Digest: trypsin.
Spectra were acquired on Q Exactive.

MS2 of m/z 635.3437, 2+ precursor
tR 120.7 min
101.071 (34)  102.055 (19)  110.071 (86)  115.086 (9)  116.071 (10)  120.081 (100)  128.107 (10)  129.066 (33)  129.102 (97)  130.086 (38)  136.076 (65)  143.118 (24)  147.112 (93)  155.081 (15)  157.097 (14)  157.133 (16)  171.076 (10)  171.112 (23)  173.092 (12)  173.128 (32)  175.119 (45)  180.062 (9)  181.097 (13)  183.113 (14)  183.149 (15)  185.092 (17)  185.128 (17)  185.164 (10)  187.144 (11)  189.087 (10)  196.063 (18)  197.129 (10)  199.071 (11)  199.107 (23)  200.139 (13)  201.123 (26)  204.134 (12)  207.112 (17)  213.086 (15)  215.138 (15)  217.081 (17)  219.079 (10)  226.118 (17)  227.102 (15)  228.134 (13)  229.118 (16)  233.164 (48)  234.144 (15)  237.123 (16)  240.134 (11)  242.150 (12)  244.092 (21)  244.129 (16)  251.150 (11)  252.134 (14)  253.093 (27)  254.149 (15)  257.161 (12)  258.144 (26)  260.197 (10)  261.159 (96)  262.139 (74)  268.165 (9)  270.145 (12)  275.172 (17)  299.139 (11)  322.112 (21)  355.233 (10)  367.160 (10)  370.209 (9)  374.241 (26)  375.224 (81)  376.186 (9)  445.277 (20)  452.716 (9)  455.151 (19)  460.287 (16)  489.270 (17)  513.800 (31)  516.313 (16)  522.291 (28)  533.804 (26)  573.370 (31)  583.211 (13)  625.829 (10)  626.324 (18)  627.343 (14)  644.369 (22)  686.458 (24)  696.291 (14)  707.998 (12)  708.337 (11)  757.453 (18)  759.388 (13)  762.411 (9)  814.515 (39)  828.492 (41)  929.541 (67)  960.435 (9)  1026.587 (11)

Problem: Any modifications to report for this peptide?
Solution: None.

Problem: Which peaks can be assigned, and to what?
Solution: 101.071 a2, 129.066 b2, 129.102 y1-H2O, 130.086 y1-NH3, 147.112 y1, 242.150 int. AAV, 244.092 b3, 252.134 int. PTA-H2O, 257.161 y2-H2O, 258.144 y2-NH3, 270.145 int. PTA, 275.172 y2, 370.209 int. QAAV, 374.241 y3, 445.277 y4, 513.800 y10^2+, 516.313 y5, 627.343 y6-NH3, 644.369 y6, 757.453 y7, 828.492 y8, 929.541 y9, 1026.587 y10

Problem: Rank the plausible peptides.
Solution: GADPTAIQAAVQK
Probability correct: 0.99
Could also be: none close
Likely co-fragmented peptide: SDHDQIIATLR, charge 2, m/z 634.83; its peaks: 175.119 y1, 455.151 b4, 460.287 y4, 573.370 y5, 583.211 b5, 686.458 y6, 696.291 b6, 814.515 y7